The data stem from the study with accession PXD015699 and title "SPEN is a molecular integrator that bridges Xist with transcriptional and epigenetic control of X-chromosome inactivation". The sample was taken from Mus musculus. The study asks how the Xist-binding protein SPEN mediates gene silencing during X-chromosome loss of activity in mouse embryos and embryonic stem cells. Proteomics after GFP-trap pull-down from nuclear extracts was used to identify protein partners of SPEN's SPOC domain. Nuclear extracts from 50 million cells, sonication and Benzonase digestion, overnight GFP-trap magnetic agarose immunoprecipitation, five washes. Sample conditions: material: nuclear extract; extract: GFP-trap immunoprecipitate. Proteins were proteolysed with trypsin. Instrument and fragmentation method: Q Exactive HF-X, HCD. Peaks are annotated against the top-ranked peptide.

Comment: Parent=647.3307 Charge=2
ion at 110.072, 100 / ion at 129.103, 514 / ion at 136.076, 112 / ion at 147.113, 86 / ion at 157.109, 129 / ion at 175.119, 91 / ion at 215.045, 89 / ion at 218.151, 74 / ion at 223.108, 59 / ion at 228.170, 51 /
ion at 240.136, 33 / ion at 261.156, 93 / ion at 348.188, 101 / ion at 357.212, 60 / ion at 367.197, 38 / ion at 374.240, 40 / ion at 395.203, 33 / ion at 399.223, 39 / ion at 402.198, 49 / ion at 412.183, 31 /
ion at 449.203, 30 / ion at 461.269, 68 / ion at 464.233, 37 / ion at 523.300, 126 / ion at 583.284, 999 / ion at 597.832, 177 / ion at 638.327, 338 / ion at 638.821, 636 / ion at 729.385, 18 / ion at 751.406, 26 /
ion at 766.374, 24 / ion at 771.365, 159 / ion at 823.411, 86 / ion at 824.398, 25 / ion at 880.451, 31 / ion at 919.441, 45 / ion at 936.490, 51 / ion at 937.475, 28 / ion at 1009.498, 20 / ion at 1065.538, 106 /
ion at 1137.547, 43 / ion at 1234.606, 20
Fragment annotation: y1 147.113 | y3 367.197 | y4 523.300 | y5 638.327 | y6 751.406 | y7 880.451 | y8 1009.498 | y9 1137.547 | b6 771.365 | b7(2+) 464.233 | y1-H2O 129.103 | precursor-NH3(2+) 638.821 | Imm-Y 136.076
Candidates: {"RQEELDRGYK": 0.99}
Matched intensity: 44% | Bond coverage: 8 of 9 | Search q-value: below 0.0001 | Protein match: Structural maintenance of chromosomes protein 3 (Smc3, Q9CW03) | Residues: 1003-1012 | Taxon: Mus musculus | Observed mass: 1292.647 Da | Order not shown by the fragments: G8-Y9